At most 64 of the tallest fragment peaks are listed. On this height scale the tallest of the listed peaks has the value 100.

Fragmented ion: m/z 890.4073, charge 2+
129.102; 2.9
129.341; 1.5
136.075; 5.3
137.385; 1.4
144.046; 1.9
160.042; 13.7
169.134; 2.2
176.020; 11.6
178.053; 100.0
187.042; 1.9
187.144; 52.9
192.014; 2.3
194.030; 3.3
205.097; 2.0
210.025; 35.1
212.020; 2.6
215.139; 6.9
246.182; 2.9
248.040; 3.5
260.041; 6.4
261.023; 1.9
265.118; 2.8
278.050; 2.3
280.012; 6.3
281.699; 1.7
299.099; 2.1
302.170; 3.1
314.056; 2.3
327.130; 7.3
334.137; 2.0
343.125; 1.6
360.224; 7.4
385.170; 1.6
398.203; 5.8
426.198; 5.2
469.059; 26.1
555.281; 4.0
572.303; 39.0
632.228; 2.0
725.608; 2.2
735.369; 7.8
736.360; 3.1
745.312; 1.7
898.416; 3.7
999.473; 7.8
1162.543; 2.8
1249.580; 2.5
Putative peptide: TISDGGSYTYYPDNVK [99%]
Modifications: none; Molecular formula: C79H114N18O29; Theoretical neutral mass: 1778.7999 Da; Precursor error: +0.1 ppm; Share of listed intensity explained: 39%; Backbone bonds with an ion: 10 of 15; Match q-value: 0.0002
Annotation: 129.102 (y1-H2O) | 136.075 (Y immonium) | 187.144 (a2) | 215.139 (b2) | 246.182 (y2) | 302.170 (b3) | 327.130 (int. PDN) | 360.224 (y3) | 426.198 (int. PDNV) | 555.281 (y5-NH3) | 572.303 (y5) | 735.369 (y6) | 898.416 (y7) | 999.473 (y8) | 1162.543 (y9) | 1249.580 (y10)

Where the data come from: The sample is from Mus musculus. Recorded for this sample: strain: C57BL/6J; material: testis; time: 8 weeks of age; extract: calmodulin immunoprecipitation eluate. The peptides result from digestion with trypsin. Instrument for these spectra: Q Exactive HF. Fragment m/z values are singly charged equivalents where a charge could be assigned, and as recorded otherwise.